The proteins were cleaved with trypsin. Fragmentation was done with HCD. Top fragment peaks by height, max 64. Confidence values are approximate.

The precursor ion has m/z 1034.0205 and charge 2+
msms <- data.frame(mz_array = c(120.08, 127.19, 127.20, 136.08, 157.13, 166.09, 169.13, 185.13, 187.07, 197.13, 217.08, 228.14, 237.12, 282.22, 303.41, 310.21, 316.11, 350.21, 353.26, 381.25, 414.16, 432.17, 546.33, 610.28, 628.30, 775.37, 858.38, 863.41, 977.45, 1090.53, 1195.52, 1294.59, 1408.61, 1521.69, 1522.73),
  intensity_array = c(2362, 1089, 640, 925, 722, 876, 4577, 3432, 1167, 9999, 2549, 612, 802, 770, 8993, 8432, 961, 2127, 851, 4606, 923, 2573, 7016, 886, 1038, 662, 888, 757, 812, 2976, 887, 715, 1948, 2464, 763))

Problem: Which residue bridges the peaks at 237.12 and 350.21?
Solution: The two peaks differ by 113.09; this matches leucine or isoleucine (L/I), residue mass 113.08.

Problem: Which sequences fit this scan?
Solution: TDSQPVTESSYVNIPVIAF (almost certain, 99%)

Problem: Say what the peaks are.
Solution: internal IPV 310.21, y5 546.33, internal PVIA 381.25, b4 432.17, b2 217.08, b14 1521.69, Imm-F 120.08, y3 350.21, b13 1408.61, b6 628.30, Imm-Y 136.08, b4-H2O 414.16, b8 858.38, b11 1195.52, b6-H2O 610.28, y1 166.09, y2 237.12, b12 1294.59